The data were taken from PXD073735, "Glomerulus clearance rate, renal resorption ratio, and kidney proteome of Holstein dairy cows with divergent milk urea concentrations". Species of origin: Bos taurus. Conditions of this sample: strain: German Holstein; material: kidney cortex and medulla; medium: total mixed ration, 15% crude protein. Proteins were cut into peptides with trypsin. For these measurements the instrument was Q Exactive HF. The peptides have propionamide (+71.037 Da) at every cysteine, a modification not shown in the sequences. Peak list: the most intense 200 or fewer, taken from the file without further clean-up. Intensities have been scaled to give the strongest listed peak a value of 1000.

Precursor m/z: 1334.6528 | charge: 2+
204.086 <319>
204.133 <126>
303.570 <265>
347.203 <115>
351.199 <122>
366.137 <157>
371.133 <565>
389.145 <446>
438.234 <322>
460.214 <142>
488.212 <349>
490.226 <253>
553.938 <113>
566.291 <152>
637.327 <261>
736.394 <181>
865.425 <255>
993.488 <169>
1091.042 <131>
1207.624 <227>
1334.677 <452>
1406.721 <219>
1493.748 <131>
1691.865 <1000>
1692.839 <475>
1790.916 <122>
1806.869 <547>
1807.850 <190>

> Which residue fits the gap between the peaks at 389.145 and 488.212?
Gap of 99.067 observed, consistent with residue mass 99.068 for valine (V).

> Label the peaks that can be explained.
204.133: y2, 351.199: y3, 438.234: y4, 566.291: y5, 637.327: y6, 736.394: y7, 865.425: y8, 993.488: y9, 1207.624: y11, 1406.721: y14, 1493.748: y15, 1691.865: y17, 1806.869: y18, 1091.042: y22(2+), 389.145: b3, 488.212: b4, 371.133: b3-H2O, 460.214: a4

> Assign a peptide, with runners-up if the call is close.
{"DSWVFGGIDPTSGAATLQEVAQSFGK": "near certain"}

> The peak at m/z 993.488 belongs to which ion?
Peak at m/z 993.488, assigned y9: the last 9 residues (QEVAQSFGK), charge 1+.

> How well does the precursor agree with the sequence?
Theory gives m/z 1334.6481; the error is then +3.5 ppm.

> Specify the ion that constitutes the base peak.
The m/z 1691.865 peak is y17, meaning the last 17 residues (PTSGAATLQEVAQSFGK), charge 1+.

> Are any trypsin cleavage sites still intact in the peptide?
Missed cleavages: none.